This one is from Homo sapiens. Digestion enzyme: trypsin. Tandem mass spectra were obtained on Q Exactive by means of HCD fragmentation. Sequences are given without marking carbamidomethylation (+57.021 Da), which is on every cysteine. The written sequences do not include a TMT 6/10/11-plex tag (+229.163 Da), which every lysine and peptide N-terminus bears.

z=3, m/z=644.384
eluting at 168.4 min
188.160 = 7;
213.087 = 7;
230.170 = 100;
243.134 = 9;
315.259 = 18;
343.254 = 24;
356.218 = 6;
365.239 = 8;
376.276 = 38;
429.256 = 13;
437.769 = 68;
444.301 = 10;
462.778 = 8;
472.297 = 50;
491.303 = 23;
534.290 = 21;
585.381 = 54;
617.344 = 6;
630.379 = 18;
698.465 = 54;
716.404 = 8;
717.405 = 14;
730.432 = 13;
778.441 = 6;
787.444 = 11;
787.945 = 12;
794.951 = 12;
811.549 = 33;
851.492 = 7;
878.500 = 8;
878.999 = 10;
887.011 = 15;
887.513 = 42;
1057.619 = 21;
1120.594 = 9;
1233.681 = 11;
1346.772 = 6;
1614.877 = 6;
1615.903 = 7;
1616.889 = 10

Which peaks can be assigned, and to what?
y1 376.276, y2 491.303, y5++ 437.769, y7 1120.594, y8 1233.681, y8++ 617.344, y9 1346.772, y10++ 730.432, y11++ 794.951, b1 343.254, b2 472.297, b3 585.381, b4 698.465, b5 811.549, b7 1057.619, b11++ 778.441, y3-NH3 630.379, y5-NH3++ 429.256, a1 315.259, a2 444.301, int(EL) 243.134, int(ELL) 356.218, intact tag 230.170

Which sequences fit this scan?
LELLLMDNLRDK
Confidence: 99%

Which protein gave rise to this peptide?
Integrin alpha-3 (ITGA3, P26006), residues 553 to 564.

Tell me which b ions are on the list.
b1, b2, b3, b4, b5, b7 and b11.

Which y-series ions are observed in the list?
y1, y2, y5, y7, y8, y9, y10 and y11.